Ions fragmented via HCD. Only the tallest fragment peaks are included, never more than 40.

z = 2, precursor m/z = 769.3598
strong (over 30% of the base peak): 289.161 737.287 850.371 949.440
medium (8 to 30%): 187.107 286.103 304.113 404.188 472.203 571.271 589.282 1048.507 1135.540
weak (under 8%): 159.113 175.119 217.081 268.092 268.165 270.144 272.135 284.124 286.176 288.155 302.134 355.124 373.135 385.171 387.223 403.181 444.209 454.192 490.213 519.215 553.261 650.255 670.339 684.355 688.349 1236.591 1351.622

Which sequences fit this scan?
VSDTSVVLSMDN(deam)NR (98%)

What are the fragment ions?
289.161 is y2, 949.440 is y8, 850.371 is y7, 737.287 is y6, 404.188 is y3, 472.203 is b5-H2O, 571.271 is b6-H2O, 1048.507 is y9, 1135.540 is y10, 286.103 is internal SDT-H2O, 304.113 is internal SDT, 187.107 is b2, 589.282 is b6, 650.255 is y5, 270.144 is internal TSV-H2O, 490.213 is b5, 403.181 is b4, 385.171 is b4-H2O, 272.135 is y2-NH3, 175.119 is y1, 217.081 is internal DT, 159.113 is a2, 268.165 is internal SVV-H2O, 519.215 is y4, 302.134 is b3, 284.124 is b3-H2O, 387.223 is internal TSVV, 1236.591 is y11, 286.176 is internal SVV, 1351.622 is y12, 288.155 is internal TSV, 688.349 is b7, 670.339 is b7-H2O

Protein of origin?
Keratin, type II cytoskeletal 5 (KRT5, P13647), residues 318 to 331; it is shared, with other genes numbering 1.

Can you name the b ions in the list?
b2, b3, b4, b5, b6 and b7.

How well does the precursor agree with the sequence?
The calculated m/z equals 769.3618; accordingly, the error equals -2.6 ppm.

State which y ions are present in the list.
y1, y2, y3, y4, y5, y6, y7, y8, y9, y10, y11 and y12.